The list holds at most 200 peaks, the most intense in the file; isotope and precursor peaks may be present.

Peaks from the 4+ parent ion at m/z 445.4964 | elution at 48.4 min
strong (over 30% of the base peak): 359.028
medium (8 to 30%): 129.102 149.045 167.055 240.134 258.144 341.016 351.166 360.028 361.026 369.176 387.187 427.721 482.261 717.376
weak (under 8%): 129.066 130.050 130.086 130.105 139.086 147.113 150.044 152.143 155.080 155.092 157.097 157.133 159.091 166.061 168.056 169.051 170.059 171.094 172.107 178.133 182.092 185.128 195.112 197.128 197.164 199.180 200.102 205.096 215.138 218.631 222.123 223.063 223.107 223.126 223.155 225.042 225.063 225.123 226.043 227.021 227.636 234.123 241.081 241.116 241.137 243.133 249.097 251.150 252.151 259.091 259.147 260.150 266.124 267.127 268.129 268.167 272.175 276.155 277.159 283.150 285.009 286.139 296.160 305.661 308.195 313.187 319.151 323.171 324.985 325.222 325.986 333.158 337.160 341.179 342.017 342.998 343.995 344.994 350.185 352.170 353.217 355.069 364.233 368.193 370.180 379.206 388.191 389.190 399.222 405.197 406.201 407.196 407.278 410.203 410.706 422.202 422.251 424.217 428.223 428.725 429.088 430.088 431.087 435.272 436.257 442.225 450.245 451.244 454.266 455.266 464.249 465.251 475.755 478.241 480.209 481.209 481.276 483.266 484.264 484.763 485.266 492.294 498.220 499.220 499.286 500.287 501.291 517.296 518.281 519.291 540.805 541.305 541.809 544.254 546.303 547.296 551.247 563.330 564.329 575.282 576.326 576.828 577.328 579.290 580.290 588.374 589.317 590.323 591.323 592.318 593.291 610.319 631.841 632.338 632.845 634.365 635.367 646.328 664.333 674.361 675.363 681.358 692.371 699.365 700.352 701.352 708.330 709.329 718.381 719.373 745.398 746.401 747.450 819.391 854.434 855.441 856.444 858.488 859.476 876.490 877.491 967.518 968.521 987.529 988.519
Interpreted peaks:
m/z 147.113: y1 +K
m/z 276.155: y2 +E
m/z 405.197: y3 +E
m/z 518.281: y4 +I
m/z 589.317: y5 +A
m/z 717.376: y6 +Q
m/z 854.434: y7 +H
m/z 427.721: y7^2+
m/z 967.518: y8 +L
m/z 484.264: y8^2+
m/z 540.805: y9^2+ +L
m/z 576.326: y10^2+ +A
m/z 258.144: b2 +EK
m/z 387.187: b3 +E
m/z 699.365: b6 +LQA
m/z 350.185: b6^2+
m/z 129.102: y1-H2O
m/z 130.086: y1-NH3
m/z 700.352: y6-NH3
m/z 475.755: y8-NH3^2+
m/z 631.841: y11-NH3^2+
m/z 240.134: b2-H2O
m/z 241.116: b2-NH3
m/z 369.176: b3-H2O
m/z 482.261: b4-H2O
m/z 610.319: b5-H2O
m/z 305.661: b5-H2O^2+
m/z 681.358: b6-H2O
m/z 341.179: b6-H2O^2+
m/z 454.266: b8-H2O^2+
m/z 313.187: int LQA
m/z 337.160: int HQA
m/z 364.233: int LLH
m/z 379.206: int LHQ
m/z 435.272: int ALLH
m/z 450.245: int LHQA
m/z 492.294: int LLHQ
m/z 499.286: int KELQ
m/z 130.105: y1-H2O 13C
m/z 241.137: b2-H2O 13C
m/z 259.147: b2 13C
m/z 277.159: y2 13C
m/z 370.180: b3-H2O 13C
m/z 388.191: b3 13C
m/z 406.201: y3 13C
m/z 428.223: y7^2+ 13C
m/z 428.725: y7^2+ 13C2
m/z 451.244: int LHQA 13C
m/z 483.266: b4-H2O 13C
m/z 484.763: y8^2+ 13C
m/z 485.266: y8^2+ 13C2
m/z 500.287: int KELQ 13C
m/z 501.291: int KELQ 13C2
m/z 541.305: y9^2+ 13C
m/z 541.809: y9^2+ 13C2
m/z 576.828: y10^2+ 13C
m/z 577.328: y10^2+ 13C2
m/z 590.323: y5 13C
m/z 591.323: y5 13C2
m/z 632.338: y11-NH3^2+ 13C
m/z 632.845: y11-NH3^2+ 13C2
m/z 701.352: y6-NH3 13C
m/z 718.381: y6 13C
m/z 855.441: y7 13C
m/z 856.444: y7 13C2
m/z 968.521: y8 13C
Candidate: EKELQALLHQAIEEK
Match probability: 99%
Alternatives: none
PTMs: none; Calculated monoisotopic mass: 1777.9574 Da; Error: -0.5 ppm; Explained intensity: 37%; Observed mass: 1777.956 Da; Stretches of unproven order: E1-K2, L4-Q5

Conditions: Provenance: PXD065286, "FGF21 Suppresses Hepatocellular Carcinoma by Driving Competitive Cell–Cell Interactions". The specimen is from Canis lupus familiaris. Digested with trypsin. Mass spectrometer used: Q Exactive.